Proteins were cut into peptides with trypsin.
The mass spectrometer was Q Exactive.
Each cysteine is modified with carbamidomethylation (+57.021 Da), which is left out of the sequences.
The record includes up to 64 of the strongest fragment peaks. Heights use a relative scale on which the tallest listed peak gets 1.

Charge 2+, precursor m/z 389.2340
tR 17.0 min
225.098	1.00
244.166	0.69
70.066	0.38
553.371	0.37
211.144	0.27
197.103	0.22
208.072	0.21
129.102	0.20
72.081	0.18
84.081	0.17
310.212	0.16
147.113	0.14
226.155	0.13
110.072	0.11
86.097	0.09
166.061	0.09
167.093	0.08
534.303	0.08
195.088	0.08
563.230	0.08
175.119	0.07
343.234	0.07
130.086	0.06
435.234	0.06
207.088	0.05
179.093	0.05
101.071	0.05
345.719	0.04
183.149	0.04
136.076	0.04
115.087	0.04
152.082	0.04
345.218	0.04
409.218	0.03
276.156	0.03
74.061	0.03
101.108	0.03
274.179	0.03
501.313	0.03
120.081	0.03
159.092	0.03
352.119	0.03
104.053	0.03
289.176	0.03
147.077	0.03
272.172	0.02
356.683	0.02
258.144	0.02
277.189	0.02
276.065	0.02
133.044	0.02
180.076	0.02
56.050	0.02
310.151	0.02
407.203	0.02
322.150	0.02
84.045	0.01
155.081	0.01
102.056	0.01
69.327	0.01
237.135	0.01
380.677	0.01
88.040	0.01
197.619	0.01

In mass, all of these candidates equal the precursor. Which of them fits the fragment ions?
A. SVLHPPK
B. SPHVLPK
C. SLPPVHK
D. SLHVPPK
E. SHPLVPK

Best fit: E
Match counts for b and y ions: 4 for A, 5 for B, 3 for C, 5 for D and 10 for E.

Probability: 0.99
Peak annotations:
70.066  P immonium
72.081  V immonium
84.081  K-NH3 immonium
86.097  L/I immonium
101.108  K immonium
110.072  H immonium
129.102  y1-H2O
130.086  y1-NH3
147.113  y1
183.149  internal PL-CO
197.103  a2
207.088  b2-H2O
211.144  internal PL
225.098  b2
226.155  y2-H2O
244.166  y2
277.189  y5 2+
310.212  internal PLV
322.150  b3
343.234  y3
345.719  y6 2+
435.234  b4
534.303  b5
553.371  y5